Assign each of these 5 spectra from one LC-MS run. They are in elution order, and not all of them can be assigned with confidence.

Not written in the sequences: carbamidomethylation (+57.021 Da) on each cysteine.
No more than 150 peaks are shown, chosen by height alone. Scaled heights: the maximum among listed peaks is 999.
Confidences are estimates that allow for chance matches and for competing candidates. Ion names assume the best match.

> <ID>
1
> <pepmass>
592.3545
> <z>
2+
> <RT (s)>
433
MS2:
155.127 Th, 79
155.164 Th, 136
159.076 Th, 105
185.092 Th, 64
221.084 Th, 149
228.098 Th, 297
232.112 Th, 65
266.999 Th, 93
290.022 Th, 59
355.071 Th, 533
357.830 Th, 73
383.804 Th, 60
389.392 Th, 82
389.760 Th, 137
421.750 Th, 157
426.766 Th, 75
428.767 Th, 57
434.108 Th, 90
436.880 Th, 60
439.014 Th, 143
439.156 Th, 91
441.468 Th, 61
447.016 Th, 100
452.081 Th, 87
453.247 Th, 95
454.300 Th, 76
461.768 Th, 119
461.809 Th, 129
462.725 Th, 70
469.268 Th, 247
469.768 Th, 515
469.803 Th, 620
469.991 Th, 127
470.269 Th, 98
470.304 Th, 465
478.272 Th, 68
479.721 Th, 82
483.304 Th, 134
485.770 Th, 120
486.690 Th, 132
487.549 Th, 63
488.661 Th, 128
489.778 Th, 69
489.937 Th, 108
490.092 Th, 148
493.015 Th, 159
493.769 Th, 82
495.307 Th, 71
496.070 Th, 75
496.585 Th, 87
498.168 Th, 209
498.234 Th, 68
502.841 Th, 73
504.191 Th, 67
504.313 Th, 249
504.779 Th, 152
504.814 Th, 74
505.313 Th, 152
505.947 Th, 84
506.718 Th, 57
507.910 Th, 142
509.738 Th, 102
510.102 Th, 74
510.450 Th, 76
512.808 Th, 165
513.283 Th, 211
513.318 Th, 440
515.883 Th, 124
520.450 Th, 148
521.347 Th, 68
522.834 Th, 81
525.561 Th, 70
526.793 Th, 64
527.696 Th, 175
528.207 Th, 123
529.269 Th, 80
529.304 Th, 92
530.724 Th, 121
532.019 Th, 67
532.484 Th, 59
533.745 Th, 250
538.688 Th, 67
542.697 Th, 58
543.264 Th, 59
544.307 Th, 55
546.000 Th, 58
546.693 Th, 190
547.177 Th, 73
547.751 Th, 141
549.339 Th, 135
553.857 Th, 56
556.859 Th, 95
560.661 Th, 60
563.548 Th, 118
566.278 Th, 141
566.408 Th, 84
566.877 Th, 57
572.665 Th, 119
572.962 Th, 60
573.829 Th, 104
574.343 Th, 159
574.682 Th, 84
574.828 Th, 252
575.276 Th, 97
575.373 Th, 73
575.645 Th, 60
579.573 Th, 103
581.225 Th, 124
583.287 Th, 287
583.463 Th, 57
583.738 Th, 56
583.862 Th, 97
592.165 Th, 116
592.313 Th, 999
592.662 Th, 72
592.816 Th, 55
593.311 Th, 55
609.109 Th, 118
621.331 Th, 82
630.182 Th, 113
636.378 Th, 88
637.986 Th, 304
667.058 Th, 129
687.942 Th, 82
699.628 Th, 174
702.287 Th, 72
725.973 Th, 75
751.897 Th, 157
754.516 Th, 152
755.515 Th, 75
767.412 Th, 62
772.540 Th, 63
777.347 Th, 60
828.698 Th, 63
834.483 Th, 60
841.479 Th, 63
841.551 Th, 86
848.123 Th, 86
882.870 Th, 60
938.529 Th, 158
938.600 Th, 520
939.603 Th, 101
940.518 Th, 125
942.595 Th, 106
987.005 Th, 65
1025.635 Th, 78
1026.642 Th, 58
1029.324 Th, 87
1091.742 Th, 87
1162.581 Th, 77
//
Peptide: unassigned
Measured neutral mass: 1182.694 Da

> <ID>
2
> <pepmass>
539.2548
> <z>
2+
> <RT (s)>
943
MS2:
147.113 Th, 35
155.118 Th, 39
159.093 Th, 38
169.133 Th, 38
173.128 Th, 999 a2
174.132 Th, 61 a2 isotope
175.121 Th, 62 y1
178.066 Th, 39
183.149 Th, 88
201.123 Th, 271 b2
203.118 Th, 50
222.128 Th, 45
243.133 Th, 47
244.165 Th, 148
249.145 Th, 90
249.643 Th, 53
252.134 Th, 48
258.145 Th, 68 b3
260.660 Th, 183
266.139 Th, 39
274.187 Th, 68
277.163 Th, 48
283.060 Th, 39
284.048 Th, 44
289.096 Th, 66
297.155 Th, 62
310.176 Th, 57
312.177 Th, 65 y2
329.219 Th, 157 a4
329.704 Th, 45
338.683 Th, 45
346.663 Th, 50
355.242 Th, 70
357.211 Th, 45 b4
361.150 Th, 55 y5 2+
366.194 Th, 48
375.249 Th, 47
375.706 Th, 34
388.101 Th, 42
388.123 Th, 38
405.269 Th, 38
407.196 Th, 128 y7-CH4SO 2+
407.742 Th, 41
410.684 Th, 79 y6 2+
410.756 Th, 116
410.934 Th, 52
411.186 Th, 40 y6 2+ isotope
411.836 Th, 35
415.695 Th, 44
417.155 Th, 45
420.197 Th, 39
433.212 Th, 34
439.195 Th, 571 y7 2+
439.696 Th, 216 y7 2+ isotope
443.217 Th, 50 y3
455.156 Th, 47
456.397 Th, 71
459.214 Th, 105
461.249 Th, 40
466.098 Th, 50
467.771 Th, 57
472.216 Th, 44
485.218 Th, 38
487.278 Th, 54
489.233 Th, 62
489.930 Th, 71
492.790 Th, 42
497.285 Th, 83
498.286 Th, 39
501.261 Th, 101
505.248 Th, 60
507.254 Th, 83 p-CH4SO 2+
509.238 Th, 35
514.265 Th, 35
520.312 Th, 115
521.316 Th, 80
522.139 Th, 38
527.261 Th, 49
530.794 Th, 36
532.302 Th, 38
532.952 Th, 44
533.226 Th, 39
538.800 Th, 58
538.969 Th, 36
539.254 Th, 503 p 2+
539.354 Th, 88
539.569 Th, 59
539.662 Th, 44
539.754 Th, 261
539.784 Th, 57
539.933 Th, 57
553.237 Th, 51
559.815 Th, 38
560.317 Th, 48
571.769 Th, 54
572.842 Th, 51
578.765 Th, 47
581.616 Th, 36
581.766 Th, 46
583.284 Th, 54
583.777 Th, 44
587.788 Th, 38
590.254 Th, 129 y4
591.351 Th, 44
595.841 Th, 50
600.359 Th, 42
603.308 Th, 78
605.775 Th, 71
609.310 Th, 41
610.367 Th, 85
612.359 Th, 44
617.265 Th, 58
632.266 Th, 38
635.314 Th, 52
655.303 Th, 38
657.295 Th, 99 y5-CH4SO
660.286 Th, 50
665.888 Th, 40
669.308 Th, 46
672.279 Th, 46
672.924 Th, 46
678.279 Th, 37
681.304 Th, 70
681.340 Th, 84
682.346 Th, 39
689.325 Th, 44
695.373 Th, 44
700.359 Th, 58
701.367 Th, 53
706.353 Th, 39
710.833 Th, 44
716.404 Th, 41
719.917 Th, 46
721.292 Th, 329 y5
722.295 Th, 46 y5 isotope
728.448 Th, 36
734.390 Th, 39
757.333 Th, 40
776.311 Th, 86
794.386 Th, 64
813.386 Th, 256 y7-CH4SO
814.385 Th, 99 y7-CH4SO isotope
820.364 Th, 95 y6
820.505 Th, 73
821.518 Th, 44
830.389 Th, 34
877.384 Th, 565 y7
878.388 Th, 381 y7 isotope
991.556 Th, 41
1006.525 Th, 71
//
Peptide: TVGVMM[+15.9949]MHR 0.50; alternatively TVGVMMM[+15.9949]HR 0.50
The site of the modification is ambiguous.
Protein: Serpin H1 (SERPINH1, P50454); Measured neutral mass: 1076.495 Da

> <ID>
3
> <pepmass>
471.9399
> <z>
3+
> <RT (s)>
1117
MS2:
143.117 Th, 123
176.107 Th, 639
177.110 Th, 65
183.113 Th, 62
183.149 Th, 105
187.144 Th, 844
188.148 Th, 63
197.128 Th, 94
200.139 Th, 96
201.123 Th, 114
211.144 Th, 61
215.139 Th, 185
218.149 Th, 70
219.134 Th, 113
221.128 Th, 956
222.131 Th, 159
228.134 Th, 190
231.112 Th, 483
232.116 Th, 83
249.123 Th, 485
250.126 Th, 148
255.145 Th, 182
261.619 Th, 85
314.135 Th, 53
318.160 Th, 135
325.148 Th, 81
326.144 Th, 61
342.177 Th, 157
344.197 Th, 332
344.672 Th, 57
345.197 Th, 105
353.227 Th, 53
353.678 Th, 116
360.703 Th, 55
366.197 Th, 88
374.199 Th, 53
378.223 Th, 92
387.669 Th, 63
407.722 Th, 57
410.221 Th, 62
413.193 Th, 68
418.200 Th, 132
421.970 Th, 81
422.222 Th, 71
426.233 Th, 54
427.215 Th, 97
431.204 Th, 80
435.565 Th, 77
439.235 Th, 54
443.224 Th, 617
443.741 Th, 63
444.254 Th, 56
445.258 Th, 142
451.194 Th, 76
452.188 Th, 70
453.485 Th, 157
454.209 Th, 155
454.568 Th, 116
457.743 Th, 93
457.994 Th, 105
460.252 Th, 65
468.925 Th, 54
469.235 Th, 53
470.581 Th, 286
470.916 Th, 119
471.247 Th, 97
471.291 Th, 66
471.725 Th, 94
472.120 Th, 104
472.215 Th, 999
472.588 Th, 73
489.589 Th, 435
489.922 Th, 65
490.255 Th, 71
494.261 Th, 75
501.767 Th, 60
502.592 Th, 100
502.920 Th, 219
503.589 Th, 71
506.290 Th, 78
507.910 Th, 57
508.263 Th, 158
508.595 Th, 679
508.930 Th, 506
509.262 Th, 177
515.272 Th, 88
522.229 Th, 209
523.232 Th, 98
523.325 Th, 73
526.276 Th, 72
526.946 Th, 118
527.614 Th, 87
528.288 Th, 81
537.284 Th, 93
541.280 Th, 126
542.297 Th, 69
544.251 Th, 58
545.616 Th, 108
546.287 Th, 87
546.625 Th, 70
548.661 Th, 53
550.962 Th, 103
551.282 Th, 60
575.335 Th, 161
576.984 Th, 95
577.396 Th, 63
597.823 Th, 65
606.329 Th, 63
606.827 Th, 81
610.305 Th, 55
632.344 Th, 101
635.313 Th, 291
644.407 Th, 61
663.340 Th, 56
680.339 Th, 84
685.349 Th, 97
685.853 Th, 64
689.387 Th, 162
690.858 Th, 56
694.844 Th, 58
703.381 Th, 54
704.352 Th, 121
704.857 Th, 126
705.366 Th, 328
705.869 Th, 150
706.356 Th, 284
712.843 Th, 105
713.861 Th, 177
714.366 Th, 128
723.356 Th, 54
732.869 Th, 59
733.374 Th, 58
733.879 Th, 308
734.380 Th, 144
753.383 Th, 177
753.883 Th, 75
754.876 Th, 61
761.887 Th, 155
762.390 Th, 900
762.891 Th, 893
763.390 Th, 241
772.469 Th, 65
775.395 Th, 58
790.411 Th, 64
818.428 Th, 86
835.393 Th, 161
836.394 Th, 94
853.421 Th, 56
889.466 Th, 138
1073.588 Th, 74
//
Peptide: not identified
Measured neutral mass: 1412.798 Da

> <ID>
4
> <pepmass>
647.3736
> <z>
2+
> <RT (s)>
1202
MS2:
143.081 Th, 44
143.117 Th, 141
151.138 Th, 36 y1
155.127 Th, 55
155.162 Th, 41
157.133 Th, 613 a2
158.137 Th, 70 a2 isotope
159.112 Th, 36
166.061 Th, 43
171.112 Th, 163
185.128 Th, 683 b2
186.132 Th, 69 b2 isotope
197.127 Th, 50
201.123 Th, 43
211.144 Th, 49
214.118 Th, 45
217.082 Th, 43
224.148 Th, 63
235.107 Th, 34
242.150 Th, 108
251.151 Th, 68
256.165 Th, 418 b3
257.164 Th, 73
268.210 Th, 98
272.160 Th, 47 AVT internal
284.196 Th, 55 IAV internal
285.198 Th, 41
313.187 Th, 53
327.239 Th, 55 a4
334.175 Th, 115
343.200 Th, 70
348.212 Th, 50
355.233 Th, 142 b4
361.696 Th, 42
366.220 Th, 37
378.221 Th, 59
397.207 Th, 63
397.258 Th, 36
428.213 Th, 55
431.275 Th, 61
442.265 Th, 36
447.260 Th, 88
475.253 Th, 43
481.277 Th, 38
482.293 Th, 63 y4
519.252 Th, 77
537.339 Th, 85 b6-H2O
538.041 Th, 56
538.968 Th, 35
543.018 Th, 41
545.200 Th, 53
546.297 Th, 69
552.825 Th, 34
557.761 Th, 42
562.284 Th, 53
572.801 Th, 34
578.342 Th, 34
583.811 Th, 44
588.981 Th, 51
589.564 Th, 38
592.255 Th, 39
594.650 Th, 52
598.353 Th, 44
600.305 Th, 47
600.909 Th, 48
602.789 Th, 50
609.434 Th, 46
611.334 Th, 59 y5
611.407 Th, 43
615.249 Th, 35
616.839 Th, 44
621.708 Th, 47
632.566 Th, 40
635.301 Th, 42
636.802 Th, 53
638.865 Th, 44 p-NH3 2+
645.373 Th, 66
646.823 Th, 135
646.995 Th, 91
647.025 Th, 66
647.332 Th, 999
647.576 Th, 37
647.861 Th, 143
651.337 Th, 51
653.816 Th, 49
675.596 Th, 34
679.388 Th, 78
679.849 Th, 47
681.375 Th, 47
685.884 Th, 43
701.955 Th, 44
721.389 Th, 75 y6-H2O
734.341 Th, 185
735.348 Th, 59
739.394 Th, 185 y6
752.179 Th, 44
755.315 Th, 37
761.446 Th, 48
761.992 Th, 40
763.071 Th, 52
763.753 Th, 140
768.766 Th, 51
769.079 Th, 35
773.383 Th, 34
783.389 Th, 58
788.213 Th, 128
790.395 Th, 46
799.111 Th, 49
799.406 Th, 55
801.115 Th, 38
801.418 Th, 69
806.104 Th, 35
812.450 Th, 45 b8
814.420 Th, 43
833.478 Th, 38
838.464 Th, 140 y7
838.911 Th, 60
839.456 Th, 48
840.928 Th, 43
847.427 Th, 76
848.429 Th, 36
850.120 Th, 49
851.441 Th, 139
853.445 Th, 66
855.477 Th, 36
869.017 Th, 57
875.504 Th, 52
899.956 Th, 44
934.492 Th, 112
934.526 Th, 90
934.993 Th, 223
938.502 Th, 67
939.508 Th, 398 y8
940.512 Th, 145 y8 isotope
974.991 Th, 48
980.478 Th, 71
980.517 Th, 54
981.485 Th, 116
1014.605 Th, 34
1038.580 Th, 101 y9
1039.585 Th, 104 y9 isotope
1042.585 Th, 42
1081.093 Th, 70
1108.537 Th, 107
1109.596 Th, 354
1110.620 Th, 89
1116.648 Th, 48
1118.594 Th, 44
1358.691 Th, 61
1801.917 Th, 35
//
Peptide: AIAVTVQEMVTK[+4.0251] 0.99
Calculated monoisotopic mass: 1292.7312 Da; Protein: Talin-1 (TLN1, Q9Y490); Measured neutral mass: 1292.733 Da; Order not fixed by the main ion series: A1-I2, M9-T11

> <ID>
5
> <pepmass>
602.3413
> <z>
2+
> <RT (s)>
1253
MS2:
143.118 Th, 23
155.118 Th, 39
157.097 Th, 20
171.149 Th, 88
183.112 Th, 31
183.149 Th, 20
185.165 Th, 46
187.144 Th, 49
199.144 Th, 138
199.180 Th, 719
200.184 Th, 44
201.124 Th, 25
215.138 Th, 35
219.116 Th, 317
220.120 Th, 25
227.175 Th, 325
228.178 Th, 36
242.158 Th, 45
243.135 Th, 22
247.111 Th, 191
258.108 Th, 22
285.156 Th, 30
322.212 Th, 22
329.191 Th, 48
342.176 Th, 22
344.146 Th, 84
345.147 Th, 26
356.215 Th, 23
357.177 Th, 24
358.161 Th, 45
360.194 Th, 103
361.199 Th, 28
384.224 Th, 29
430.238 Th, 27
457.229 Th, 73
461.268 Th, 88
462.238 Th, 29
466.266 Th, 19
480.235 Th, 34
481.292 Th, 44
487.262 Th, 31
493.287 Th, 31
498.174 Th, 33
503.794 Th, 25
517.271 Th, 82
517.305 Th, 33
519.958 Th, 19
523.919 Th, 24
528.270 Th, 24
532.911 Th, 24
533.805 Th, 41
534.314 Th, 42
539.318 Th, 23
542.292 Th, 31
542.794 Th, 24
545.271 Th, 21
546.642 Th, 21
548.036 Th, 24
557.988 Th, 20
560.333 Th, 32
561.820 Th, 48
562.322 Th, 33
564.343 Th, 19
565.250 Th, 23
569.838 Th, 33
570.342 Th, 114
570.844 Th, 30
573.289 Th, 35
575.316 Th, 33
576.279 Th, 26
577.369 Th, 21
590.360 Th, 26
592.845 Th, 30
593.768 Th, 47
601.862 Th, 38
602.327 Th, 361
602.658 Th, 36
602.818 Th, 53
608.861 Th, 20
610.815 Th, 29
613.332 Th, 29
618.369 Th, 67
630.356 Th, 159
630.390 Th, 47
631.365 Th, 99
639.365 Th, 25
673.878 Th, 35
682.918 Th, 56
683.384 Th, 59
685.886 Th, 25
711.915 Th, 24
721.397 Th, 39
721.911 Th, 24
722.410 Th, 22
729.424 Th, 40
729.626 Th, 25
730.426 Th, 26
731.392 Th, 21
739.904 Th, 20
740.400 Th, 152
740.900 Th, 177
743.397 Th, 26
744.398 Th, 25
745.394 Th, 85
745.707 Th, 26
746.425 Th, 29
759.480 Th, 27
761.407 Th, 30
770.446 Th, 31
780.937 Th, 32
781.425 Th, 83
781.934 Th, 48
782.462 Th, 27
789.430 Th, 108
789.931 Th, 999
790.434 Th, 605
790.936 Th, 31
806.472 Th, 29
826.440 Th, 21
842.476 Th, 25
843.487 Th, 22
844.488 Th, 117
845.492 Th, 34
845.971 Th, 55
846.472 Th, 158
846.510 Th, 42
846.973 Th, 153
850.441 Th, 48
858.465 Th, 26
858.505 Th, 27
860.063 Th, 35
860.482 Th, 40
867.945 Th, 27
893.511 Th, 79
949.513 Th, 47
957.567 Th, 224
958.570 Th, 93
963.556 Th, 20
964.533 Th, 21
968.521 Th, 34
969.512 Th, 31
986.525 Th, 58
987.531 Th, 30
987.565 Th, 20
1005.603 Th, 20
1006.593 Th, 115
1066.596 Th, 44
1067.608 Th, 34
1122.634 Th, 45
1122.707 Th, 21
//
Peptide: no peptide assigned
Measured neutral mass: 1202.668 Da

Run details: Source species: Homo sapiens. The study develops proteome birthdating, which barcodes proteins by their time of synthesis with NeuCode isotopic lysine labels, to measure turnover and the age distribution of ubiquitinated proteins in human cells. These two runs are vehicle (DMSO) treated replicates. Proteins were subjected to digestion with trypsin. Setup: Orbitrap Fusion Lumos, HCD.